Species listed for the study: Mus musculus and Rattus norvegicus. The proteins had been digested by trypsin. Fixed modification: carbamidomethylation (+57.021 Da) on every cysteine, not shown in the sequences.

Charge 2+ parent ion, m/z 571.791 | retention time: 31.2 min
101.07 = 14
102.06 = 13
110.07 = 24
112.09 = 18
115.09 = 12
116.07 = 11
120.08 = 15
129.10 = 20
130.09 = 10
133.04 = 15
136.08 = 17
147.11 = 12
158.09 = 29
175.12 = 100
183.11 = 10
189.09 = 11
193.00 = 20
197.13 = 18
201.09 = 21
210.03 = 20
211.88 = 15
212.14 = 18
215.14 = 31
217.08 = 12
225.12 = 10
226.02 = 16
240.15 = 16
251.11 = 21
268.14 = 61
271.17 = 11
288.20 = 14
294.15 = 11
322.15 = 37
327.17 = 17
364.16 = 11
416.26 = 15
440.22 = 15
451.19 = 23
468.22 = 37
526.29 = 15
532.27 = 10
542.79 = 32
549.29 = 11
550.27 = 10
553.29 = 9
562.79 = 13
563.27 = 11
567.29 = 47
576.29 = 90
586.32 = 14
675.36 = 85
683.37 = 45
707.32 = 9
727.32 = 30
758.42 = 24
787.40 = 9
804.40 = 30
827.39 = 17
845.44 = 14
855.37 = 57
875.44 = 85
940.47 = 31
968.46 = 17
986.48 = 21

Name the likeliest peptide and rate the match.
1. (pyro)-QRAEVCQLR	99%

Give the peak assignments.
- y1, 175.12
- y4, 576.29
- y7, 875.44
- y5, 675.36
- b2, 268.14
- b7, 855.37
- b5, 567.29
- b3-NH3, 322.15
- b4, 468.22
- a8, 940.47
- b6, 727.32
- y6, 804.40
- y1-NH3, 158.09
- b4-NH3, 451.19
- int(AE), 201.09
- b2-NH3, 251.11
- immonium R-NH3, 112.09
- b8, 968.46
- a2, 240.15
- a4, 440.22
- y3, 416.26
- immonium C(cam), 133.04
- immonium Q, 101.07
- y2, 288.20
- precursor-H2O 2+, 562.79
- immonium E, 102.06
- b5-H2O, 549.29
- precursor-NH3 2+, 563.27
- y2-NH3, 271.17
- b6 2+, 364.16
- b5-NH3, 550.27

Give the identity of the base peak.
The annotation at m/z 175.12 is y1, which stands for the last residue (R), charge 1+.